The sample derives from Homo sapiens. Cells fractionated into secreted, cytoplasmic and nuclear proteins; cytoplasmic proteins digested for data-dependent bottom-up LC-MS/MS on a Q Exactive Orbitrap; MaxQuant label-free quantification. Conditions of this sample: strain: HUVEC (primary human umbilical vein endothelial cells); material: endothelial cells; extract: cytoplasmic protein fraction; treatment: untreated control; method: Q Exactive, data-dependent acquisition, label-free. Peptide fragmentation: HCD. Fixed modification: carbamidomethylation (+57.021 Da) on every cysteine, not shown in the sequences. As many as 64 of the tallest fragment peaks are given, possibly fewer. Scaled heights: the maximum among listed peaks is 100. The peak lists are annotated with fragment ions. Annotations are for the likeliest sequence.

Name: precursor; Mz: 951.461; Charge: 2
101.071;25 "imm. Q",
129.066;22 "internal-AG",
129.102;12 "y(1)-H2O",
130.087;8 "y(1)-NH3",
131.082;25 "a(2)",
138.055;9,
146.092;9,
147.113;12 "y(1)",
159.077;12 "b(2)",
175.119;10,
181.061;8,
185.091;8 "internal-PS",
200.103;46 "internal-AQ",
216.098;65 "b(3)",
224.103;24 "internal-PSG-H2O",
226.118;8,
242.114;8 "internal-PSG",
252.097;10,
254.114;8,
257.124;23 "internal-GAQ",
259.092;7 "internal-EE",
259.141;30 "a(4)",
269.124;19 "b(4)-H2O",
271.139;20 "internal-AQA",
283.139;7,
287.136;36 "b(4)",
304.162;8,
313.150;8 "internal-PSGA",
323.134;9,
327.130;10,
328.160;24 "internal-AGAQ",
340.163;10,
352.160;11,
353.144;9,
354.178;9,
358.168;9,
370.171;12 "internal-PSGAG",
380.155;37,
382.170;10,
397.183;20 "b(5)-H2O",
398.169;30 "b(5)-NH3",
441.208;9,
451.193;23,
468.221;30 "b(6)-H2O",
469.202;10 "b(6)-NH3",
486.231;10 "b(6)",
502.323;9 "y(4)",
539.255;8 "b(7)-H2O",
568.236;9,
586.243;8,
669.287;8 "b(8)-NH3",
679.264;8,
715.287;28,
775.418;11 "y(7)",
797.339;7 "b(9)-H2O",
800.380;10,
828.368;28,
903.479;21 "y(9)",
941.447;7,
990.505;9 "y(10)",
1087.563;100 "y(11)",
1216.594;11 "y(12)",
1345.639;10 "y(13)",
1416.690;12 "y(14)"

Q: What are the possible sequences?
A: SAGAQAAEEPSGAGSEELIK - 0.99